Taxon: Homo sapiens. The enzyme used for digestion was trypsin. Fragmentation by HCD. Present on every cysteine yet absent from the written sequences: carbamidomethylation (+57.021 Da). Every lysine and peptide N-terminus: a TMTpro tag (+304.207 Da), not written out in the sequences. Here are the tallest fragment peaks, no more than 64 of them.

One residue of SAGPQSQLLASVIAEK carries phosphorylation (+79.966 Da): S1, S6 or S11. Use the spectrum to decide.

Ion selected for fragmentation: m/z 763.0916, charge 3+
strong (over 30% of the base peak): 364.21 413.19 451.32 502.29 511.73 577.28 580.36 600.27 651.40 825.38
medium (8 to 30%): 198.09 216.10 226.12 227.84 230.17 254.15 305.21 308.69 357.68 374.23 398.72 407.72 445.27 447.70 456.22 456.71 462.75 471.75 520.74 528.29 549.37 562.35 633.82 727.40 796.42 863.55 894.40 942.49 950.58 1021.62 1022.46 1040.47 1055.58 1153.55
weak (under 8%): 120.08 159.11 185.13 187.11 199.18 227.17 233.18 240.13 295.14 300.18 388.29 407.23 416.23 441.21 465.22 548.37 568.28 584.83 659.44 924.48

Modification site S1, peptide S(ph)AGPQSQLLASVIAEK. A modification at S1 accounts for b3 at 600.27 and b5 at 825.38, whereas one at S6 does not. Judged by b3 at 600.27, b5 at 825.38 and y6 at 950.58, the fit is to S1 and not to S11.

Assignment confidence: near certain, 99%
Interpreted peaks:
- y1 +K, 451.32
- y2 +E, 580.36
- y3 +A, 651.40
- y5 +VI, 863.55
- y6 +S, 950.58
- y7 +A, 1021.62
- b3 +S(ph)AG, 600.27
- b5 +PQ, 825.38
- b7 +SQ, 1040.47
- b8 +L, 1153.55
- y2-H2O, 562.35
- y4-NH3++, 374.23
- b2-H3PO4, 445.27
- b3-H3PO4, 502.29
- b5-H3PO4, 727.40
- b6-H2O, 894.40
- b7-H3PO4, 942.49
- b7-H2O, 1022.46
- b8-H3PO4, 1055.58
- int. SV-CO, 159.11
- int. LA, 185.13
- int. SV, 187.11
- int. QS-H2O, 198.09
- int. LL-CO, 199.18
- int. QS, 216.10
- int. PQ, 226.12
- int. LL, 227.17
- int. PQSQ, 441.21
- intact tag, 305.21